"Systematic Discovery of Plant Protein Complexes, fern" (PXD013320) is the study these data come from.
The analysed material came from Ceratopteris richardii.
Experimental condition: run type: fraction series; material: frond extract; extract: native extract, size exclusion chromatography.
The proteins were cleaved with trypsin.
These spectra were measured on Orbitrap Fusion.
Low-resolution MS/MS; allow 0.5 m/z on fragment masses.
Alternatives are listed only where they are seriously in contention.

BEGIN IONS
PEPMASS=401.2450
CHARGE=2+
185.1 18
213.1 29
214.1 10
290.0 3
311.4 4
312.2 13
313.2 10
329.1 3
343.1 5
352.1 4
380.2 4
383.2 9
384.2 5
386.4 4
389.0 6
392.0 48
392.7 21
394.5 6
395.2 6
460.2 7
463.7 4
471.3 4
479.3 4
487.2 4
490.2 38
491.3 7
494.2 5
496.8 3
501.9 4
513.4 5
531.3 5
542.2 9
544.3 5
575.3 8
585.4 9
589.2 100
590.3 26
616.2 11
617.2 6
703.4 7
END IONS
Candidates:
- VLEALTR (90%)
Monoisotopic mass: 800.4756 Da
Error: -0.2 ppm
Explained intensity: 50%
Bonds covered: 3 of 6
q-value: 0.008
Measured neutral mass: 800.475 Da
Fragment annotation:
y(3): 389.0
y(4): 460.2
y(5): 589.2
b(2): 213.1
b(4)-H2O: 395.2
a(2): 185.1
p-H2O²⁺: 392.0
y(5) M+1: 590.3